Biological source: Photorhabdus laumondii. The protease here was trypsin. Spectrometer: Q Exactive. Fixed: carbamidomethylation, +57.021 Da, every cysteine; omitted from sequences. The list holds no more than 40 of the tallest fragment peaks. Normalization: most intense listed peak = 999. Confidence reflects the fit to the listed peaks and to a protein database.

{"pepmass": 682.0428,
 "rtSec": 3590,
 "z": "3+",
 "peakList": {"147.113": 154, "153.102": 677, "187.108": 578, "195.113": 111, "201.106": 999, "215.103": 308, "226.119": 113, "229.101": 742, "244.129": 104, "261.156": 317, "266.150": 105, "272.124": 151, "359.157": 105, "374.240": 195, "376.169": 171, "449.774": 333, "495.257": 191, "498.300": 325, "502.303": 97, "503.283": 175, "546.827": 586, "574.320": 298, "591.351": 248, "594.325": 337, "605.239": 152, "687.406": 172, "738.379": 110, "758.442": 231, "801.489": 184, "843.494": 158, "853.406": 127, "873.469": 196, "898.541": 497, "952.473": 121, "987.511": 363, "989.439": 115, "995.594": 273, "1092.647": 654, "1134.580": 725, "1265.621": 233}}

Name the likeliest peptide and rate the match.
{"DVGSPPATQVPPPPIPVFTK": "99%"}

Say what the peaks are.
y1 = 147.113, a2 = 187.108, int(PP) = 195.113, b2 = 215.103, a3 = 244.129, int(PPA) = 266.150, b3 = 272.124, b4 = 359.157, y8 2+ = 449.774, int(PPATQ) = 495.257, y9 2+ = 498.300, int(PPPPI) = 502.303, y10 2+ = 546.827, y5-NH3 = 574.320, y5 = 591.351, int(PPATQV) = 594.325, y6-NH3 = 687.406, y7 = 801.489, y16 2+ = 843.494, b9 = 853.406, y8 = 898.541, b10 = 952.473, y9 = 995.594, y10 = 1092.647

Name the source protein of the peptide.
Killer protein of pyocin s3 (GPY51_13220, A0A6L9JLV3), residues 116 to 135.

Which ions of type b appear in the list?
b2, b3, b4, b9 and b10.

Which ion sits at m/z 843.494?
The peak at m/z 843.494 is the ion y16 2+, which here means the last 16 residues (PPATQVPPPPIPVFTK), charge 2+.

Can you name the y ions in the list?
y1, y5, y7, y8, y9, y10 and y16.